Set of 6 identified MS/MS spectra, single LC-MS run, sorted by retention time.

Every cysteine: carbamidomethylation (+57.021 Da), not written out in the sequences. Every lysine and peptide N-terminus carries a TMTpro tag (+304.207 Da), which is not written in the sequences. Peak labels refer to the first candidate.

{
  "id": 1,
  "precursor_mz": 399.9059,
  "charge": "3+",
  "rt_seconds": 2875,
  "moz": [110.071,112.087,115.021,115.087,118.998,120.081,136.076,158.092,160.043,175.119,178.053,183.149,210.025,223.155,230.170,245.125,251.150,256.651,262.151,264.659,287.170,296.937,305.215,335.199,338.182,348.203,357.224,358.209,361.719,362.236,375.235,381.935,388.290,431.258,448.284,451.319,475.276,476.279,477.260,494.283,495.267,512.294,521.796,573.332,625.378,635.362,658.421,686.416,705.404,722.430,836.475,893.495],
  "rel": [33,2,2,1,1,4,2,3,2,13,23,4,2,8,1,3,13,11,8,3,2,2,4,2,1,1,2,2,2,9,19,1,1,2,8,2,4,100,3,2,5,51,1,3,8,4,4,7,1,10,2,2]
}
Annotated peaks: y1 = 175.12, y2 = 262.15, y3 = 375.24, y4 = 512.29, y4++ = 256.65, y5 = 625.38, y6 = 722.43, y6++ = 361.72, y7 = 836.48, b1 = 362.24, b2 = 476.28, b3 = 573.33, b4 = 686.42, y1-NH3 = 158.09, y2-NH3 = 245.13, y3-H2O = 357.22, y3-NH3 = 358.21, y4-H2O = 494.28, y4-NH3 = 495.27, y6-NH3 = 705.40, a2 = 448.28, a4 = 658.42, int. LH-CO = 223.16, int. LH = 251.15, int. HLS = 338.18, int. PLH = 348.20, H immonium = 110.07, R-NH3 immonium = 112.09, whole tag = 305.22
Plausible peptides:
1. GNPLHLSR: high, 99%
Monoisotopic mass: 1196.6950 Da
Error: +0.7 ppm
Bond coverage: 7 of 7
From protein: E3 ubiquitin-protein ligase UBR1 (Ubr1, O70481)
Neutral mass: 1196.696 Da

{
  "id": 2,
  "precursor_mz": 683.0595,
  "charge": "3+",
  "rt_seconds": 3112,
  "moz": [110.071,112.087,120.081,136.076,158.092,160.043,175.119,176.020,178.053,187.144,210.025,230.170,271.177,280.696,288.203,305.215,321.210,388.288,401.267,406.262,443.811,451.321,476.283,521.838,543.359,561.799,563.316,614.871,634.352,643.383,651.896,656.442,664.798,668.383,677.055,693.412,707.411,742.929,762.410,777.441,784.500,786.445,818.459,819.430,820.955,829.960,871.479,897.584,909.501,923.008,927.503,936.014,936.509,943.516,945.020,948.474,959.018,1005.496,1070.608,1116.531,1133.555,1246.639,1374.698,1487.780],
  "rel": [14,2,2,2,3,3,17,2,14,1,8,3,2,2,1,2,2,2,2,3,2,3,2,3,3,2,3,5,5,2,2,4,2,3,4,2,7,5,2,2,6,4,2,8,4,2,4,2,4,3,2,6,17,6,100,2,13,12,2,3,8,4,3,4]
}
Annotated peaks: y1 = 175.12, y2 = 288.20, y4 = 476.28, y5 = 563.32, y6 = 634.35, y7 = 762.41, y8 = 819.43, y9 = 948.47, y10 = 1005.50, y11 = 1133.56, y12 = 1246.64, y13 = 1374.70, y14 = 1487.78, b2++ = 280.70, b4++ = 401.27, b6++ = 521.84, b8++ = 614.87, b9++ = 643.38, b10++ = 707.41, b11++ = 742.93, b12++ = 786.45, b13++ = 829.96, y1-NH3 = 158.09, y2-NH3 = 271.18, y11-NH3 = 1116.53, b2-NH3 = 543.36, b3-NH3 = 656.44, b4-NH3 = 784.50, b5-NH3 = 897.58, b12-H2O++ = 777.44, b13-H2O++ = 820.96, b14-H2O++ = 871.48, prec-H2O+++ = 677.06, R-NH3 immonium = 112.09, whole tag = 305.22
Plausible peptides:
1. VRLQIQGEGQASSTIR: high, 99%
Monoisotopic mass: 2046.1506 Da
Error: +2.9 ppm
Bond coverage: 14 of 15
From protein: Mitochondrial brown fat uncoupling protein 1 (Ucp1, P12242)
Neutral mass: 2046.157 Da

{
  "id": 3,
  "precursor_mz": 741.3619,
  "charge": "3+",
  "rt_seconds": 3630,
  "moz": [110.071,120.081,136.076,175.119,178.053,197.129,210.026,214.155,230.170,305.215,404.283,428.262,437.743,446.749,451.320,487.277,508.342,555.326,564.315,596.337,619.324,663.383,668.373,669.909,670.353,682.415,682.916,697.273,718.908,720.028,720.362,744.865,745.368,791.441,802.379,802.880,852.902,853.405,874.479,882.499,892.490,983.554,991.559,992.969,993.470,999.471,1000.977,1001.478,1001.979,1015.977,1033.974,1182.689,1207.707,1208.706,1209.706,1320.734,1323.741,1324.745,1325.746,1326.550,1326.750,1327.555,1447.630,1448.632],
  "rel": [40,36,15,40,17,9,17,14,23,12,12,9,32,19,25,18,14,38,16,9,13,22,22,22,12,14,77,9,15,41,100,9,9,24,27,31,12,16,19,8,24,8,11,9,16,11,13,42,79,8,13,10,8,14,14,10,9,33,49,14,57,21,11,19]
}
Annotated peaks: y1 = 175.12, y5 = 619.32, b2 = 596.34, b9++ = 744.87, b10++ = 802.38, b11++ = 852.90, y5-CH4SO = 555.33, y6-CH4SO = 670.35, b14-NH3++ = 1015.98, prec-CH4SO+++ = 720.03, F immonium = 120.08, Y immonium = 136.08, whole tag = 305.22, prec-CH4SO+++ iso1 = 720.36, b9++ iso1 = 745.37, b10++ iso1 = 802.88, b11++ iso1 = 853.41
Plausible peptides:
1. QYFRNLCSDDTPM(+15.99)VR: fairly high, 90%
Monoisotopic mass: 2221.0581 Da
Error: +2.6 ppm
Bond coverage: 5 of 14
From protein: Serine/threonine-protein phosphatase 2A 65 kDa regulatory subunit A alpha isoform (Ppp2r1a, Q76MZ3)
Neutral mass: 2221.064 Da

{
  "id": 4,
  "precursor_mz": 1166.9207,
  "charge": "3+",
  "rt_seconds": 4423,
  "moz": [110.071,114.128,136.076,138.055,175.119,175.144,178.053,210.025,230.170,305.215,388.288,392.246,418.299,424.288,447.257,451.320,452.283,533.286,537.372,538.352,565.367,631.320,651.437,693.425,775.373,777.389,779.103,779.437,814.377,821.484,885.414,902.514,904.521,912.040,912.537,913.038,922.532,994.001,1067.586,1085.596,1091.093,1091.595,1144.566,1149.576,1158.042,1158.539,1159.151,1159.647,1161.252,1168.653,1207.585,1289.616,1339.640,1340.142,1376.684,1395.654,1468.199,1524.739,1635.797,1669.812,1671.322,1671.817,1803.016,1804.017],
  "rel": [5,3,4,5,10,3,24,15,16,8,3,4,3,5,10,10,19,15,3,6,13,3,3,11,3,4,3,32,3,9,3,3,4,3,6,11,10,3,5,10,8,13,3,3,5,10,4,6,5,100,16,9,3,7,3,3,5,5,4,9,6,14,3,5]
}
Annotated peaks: y1 = 451.32, y2 = 538.35, y3 = 651.44, y14++ = 994.00, y19++ = 1207.59, y21++ = 1339.64, b1 = 452.28, b2 = 565.37, b3 = 693.43, b4 = 821.48, b5 = 922.53, b6 = 1085.60, b5-H2O = 904.52, b6-H2O = 1067.59, a1 = 424.29, a2 = 537.37, prec-NH3+++ = 1161.25, Y immonium = 136.08, whole tag = 305.22, y21++ iso1 = 1340.14
Plausible peptides:
1. FIQQTYPSGGEEQAQYCRAAEELSK: fairly high, 90%
Monoisotopic mass: 3497.7382 Da
Error: +0.6 ppm
Bond coverage: 10 of 24
From protein: Programmed cell death 6-interacting protein (Pdcd6ip, Q9WU78)
Neutral mass: 3497.740 Da

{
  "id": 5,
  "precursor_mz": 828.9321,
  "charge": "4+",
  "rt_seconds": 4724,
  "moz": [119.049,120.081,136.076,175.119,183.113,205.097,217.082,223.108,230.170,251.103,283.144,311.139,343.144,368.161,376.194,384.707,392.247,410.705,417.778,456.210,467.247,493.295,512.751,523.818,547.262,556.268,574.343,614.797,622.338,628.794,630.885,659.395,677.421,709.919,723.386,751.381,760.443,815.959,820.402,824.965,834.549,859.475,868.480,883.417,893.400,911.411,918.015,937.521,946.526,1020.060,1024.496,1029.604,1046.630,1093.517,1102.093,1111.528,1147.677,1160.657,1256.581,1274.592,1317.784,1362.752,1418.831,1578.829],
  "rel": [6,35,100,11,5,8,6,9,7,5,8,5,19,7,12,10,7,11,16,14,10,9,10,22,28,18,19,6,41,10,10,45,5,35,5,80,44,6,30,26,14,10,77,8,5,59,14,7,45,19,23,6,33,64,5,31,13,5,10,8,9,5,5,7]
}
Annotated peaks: y1 = 175.12, y4 = 834.55, y4++ = 417.78, y6 = 1046.63, y6++ = 523.82, y7 = 1147.68, y7++ = 574.34, y8++ = 630.89, y9 = 1317.78, y9++ = 659.40, y10 = 1418.83, y10++ = 709.92, y11++ = 760.44, y12++ = 824.97, y13++ = 868.48, y14++ = 918.02, y15++ = 946.53, y16++ = 1020.06, b1 = 392.25, b2 = 493.30, b3 = 622.34, b4 = 751.38, b5 = 911.41, b6 = 1024.50, b7 = 1111.53, b8 = 1274.59, y6-NH3 = 1029.60, y12-H2O++ = 815.96, y13-H2O++ = 859.48, y15-H2O++ = 937.52, b5-H2O = 893.40, b7-H2O = 1093.52, b8-H2O = 1256.58, a4 = 723.39, a5 = 883.42, int. FG = 205.10, int. SE = 217.08, int. SY-CO = 223.11, int. SY = 251.10, int. YF-CO = 283.14, int. YF = 311.14, int. YFG = 368.16, F immonium = 120.08, Y immonium = 136.08
Plausible peptides:
1. STEECLSYFGVSETTGLTPDQVKR: high, 99%
Monoisotopic mass: 3311.6841 Da
Error: +4.6 ppm
Bond coverage: 20 of 23
From protein: Sarcoplasmic/endoplasmic reticulum calcium ATPase 1 (Atp2a1, Q8R429)
Neutral mass: 3311.699 Da

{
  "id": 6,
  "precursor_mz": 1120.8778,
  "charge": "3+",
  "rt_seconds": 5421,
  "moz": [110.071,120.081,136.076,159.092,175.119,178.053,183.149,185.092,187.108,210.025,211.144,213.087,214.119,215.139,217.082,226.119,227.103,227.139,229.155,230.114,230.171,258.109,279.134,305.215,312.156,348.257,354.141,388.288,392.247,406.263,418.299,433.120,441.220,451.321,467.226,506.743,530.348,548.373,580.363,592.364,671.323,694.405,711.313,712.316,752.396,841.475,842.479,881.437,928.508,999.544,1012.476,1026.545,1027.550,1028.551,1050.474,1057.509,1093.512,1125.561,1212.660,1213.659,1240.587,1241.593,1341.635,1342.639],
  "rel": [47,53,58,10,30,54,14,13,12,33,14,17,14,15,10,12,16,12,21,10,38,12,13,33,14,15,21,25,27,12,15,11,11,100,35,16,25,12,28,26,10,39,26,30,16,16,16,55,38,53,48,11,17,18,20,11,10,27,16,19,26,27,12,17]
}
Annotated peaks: y1 = 451.32, y2 = 580.36, y3 = 694.41, y4 = 841.48, y5 = 928.51, y6 = 999.54, y8 = 1212.66, b1 = 406.26, b3 = 592.36, b4 = 752.40, b5 = 881.44, b6 = 1012.48, b7 = 1125.56, b8 = 1240.59, b9 = 1341.64, int. SV = 187.11, int. VN = 214.12, int. TL = 215.14, int. DT = 217.08, int. SDDD = 433.12, F immonium = 120.08, Y immonium = 136.08, whole tag = 305.22, y4 iso1 = 842.48, y8 iso1 = 1213.66, b8 iso1 = 1241.59, b9 iso1 = 1342.64
Plausible peptides:
1. TSVCEMLDTLSDDDYVNVASFNEK: high, 99%
Monoisotopic mass: 3359.6034 Da
Error: +2.4 ppm
Bond coverage: 15 of 23
From protein: Voltage-dependent calcium channel subunit alpha-2/delta-2 (Cacna2d2, Q6PHS9)
Neutral mass: 3359.612 Da

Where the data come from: Species in the dataset: Acyrthosiphon pisum and Mus musculus. Recorded for this sample: material: tissue membrane protein fraction (pooled TMT mix of six tissues); tmt channels: kidney, heart, brain, liver, brown adipose tissue, white adipose tissue (2 replicates each), tissue mixture; extract: SDC-ACE enriched de-palmitoylated peptides; method: TMTpro labelling, high pH RP fractionation, Orbitrap Exploris 480, HCD; fraction: high pH fraction 05. The protease here was trypsin. MS/MS fragmentation: HCD.